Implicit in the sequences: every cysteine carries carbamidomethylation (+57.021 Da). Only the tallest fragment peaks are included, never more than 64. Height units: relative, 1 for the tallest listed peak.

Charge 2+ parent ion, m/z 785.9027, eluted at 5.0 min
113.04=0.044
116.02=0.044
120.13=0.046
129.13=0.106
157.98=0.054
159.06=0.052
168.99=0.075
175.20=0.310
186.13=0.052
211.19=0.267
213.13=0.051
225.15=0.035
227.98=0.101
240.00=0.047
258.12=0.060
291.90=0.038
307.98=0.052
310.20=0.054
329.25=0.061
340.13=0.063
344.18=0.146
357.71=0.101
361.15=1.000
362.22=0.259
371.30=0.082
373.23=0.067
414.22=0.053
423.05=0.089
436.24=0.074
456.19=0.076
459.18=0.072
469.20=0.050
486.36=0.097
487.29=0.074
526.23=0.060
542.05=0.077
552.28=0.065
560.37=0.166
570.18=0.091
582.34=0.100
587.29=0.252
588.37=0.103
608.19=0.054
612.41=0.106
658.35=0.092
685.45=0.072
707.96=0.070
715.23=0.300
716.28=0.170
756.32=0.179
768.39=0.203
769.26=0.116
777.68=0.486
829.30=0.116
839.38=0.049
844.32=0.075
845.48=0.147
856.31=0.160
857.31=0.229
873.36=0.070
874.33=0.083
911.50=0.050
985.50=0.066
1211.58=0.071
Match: AREELQEKPEWR
Confidence: almost certain, 99%
Calculated mass: 1569.7900 Da; Mass error: +0.6 ppm; Backbone bonds with an ion: 7 of 11; Order taken from the database: A1-R2, L5-Q6, P9-E10
Annotated peaks:
361.15	y2
777.68	precursor-17^2+
175.20	y1
715.23	y5
211.19	b2-17
362.22	y2 isotope
587.29	y4
716.28	y5 isotope
856.31	b7
344.18	y2-17
588.37	y4 isotope
227.98	b2
582.34	b5-17
486.36	b4
570.18	y4-17
423.05	y6^2+
844.32	y6
340.13	b3-17
329.25	a3
157.98	y1-17
469.20	b4-17
839.38	b7-17

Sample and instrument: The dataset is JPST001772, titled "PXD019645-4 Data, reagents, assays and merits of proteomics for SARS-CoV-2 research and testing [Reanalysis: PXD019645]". The digesting enzyme was trypsin. The mass spectrometer was Orbitrap Fusion Lumos. Fragment m/z values are accurate only to about 0.5.